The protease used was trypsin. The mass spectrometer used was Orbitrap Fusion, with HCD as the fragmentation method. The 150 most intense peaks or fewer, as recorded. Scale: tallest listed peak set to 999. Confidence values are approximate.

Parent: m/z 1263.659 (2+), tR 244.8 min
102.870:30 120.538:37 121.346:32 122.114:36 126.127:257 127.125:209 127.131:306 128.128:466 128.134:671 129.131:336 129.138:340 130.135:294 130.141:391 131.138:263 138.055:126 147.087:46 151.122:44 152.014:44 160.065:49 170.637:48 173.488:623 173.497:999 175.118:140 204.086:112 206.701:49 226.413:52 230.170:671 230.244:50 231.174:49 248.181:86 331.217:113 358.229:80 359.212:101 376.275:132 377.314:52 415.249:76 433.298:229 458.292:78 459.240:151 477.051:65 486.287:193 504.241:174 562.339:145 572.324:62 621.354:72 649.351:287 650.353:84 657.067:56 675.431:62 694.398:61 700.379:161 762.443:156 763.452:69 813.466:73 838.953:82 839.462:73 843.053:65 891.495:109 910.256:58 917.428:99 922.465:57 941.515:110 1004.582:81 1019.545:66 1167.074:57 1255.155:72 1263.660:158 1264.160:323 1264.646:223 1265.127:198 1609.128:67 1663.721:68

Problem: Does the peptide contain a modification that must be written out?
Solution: Reportable modification: yes; a TMT 6/10/11-plex tag on the N-terminus, carbamidomethylation on C7 and a TMT 6/10/11-plex tag on K20.

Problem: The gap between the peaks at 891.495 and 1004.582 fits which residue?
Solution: Observed difference: 113.087. Matching residue: leucine or isoleucine (L/I). Residue mass: 113.084.

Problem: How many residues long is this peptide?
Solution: 20 residues.

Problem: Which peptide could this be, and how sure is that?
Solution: (+229.16)-GAGAYIC(+57.02)GEETALIESIEGK(+229.16) - very strong

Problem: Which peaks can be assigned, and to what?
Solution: 126.127 (tag reporter), 127.125 (tag reporter), 127.131 (tag reporter), 128.128 (tag reporter), 128.134 (tag reporter), 129.131 (tag reporter), 129.138 (tag reporter), 130.135 (tag reporter), 130.141 (tag reporter), 131.138 (tag reporter), 230.170 (intact tag), 231.174 (intact tag isotope), 358.229 (b2), 376.275 (y1), 415.249 (b3), 433.298 (y2), 458.292 (a4), 486.287 (b4), 562.339 (y3), 621.354 (a5), 649.351 (b5), 650.353 (b5 isotope), 675.431 (y4), 891.495 (y6), 922.465 (b7), 1004.582 (y7), 1255.155 (parent-17^2), 1263.660 (parent^2), 1264.160 (parent^2 isotope)

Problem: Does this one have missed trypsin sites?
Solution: None present.